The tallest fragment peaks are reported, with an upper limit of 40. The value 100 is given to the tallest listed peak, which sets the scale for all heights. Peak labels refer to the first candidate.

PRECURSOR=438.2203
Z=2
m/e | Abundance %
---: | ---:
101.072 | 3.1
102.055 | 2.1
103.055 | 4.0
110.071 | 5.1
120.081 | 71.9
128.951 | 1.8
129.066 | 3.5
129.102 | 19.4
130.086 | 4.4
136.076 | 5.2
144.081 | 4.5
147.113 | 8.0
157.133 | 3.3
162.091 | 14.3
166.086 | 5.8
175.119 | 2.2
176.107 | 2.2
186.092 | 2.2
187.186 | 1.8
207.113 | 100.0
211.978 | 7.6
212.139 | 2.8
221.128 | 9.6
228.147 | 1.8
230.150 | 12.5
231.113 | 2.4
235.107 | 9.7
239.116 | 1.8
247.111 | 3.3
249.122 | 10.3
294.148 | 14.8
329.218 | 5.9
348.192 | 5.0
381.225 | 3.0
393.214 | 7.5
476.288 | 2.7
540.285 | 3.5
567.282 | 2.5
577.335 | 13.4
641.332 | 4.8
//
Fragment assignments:
- 120.081: Imm-F
- 129.102: y1-H2O
- 130.086: y1-NH3
- 147.113: y1
- 207.113: a2
- 221.128: int(FT-CO)
- 230.150: y2-CH4SO
- 231.113: int(FT-H2O)
- 235.107: b2
- 247.111: int(VM[+15.9949])
- 249.122: int(FT)
- 294.148: y2
- 329.218: y3-CH4SO
- 348.192: int(TFV)
- 393.214: y3
- 476.288: y4-CH4SO
- 540.285: y4
- 577.335: y5-CH4SO
- 641.332: y5
Best candidate: SFTFVM[+15.9949]K
Match confidence: 99%
Mods: oxidation on M6; Chemical formula: C41H62N8O11S; Theoretical neutral mass: 874.4259 Da; Share of listed intensity explained: 79%; Bond coverage: 5 of 6; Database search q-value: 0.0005; Taxon: Cupriavidus necator; Observed mass: 874.426 Da

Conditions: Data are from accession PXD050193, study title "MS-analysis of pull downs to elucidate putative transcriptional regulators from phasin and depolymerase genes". Sampled organism(s): Cupriavidus necator H16. Experimental condition: strain: Re2058/pCB113 (derived from H16); material: promoter pull-down eluate from crude protein extract; medium: mineral salts medium with canola oil and urea; treatment: promoter DNA pull-down. Protease: trypsin. Recorded on Q Exactive HF. Fragment peaks have been charge-reduced to 1+ wherever their charge could be determined.